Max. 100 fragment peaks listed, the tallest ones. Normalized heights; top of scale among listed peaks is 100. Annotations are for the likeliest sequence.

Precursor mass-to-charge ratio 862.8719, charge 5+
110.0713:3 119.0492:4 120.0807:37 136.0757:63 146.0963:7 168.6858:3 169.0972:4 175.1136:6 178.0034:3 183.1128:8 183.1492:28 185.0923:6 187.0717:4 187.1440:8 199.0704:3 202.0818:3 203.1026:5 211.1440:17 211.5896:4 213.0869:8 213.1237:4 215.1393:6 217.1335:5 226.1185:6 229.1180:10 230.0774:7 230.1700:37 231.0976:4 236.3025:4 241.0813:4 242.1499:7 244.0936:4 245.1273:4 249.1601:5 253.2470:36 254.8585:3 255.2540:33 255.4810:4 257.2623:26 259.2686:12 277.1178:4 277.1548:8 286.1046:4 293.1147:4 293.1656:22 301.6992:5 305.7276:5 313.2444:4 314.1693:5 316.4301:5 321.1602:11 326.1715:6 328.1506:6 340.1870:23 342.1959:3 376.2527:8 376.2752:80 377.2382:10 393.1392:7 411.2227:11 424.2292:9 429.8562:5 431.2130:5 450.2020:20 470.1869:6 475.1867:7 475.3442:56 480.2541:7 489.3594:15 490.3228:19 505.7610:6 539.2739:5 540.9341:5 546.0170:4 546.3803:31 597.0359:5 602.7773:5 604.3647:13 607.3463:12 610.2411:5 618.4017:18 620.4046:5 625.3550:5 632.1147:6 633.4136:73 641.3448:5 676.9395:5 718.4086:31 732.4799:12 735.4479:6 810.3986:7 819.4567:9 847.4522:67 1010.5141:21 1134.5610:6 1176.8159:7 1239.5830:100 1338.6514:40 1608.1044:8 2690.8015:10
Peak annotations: 120.0807 [Imm-F]; 136.0757 [Imm-Y]; 183.1492 [PI-28 internal]; 185.0923 [DP-28 internal]; 187.1440 [TI-28 internal]; 202.0818 [ND-28 internal]; 203.1026 [TT internal]; 211.1440 [PI internal]; 213.0869 [DP internal]; 215.1393 [TI internal]; 229.1180 [ID internal]; 230.0774 [ND internal]; 230.1700 [intact tag]; 231.0976 [ET internal]; 242.1499 [LQ internal]; 244.0936 [NE internal]; 249.1601 [YL-28 internal]; 277.1548 [YL internal]; 293.1147 [EY internal]; 314.1693 [LEA internal]; 326.1715 [IDP internal]; 340.1870 [PLE internal]; 376.2752 [y1]; 377.2382 [b1]; 393.1392 [YND internal]; 411.2227 [PLEA internal]; 431.2130 [TTID internal]; 475.3442 [y2]; 490.3228 [b2]; 546.3803 [y3]; 604.3647 [b3]; 625.3550 [PLEALT internal]; 633.4136 [y4]; 718.4086 [b4]; 732.4799 [y5]; 819.4567 [a5]; 847.4522 [b5]; 1010.5141 [b6]; 1239.5830 [b8]; 1338.6514 [b9]
Putative peptide: [TMT6plex]-FINNEYNDVYLVTTIDPIPLEALTLQETEVSAVK[TMT6plex]
Conf.: 0.90
Other candidates: none
PTMs: a TMT 6/10/11-plex tag on the N-terminus and a TMT 6/10/11-plex tag on K34
Chemical formula: C191[13C]8H315N41[15N]2O62
Error: +4.7 ppm
Bonds covered: 13 of 33
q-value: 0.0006
Protein's organism: Pisum sativum
Order not fixed by the main ion series: N7-D8, Y10-E29

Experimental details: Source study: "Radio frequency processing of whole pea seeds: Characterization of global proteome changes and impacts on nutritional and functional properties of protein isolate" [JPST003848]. Taxon: Lathyrus oleraceus subsp. oleraceus. Sample details: material: seed protein isolate. The proteins were cleaved with trypsin. Data were collected on Q Exactive.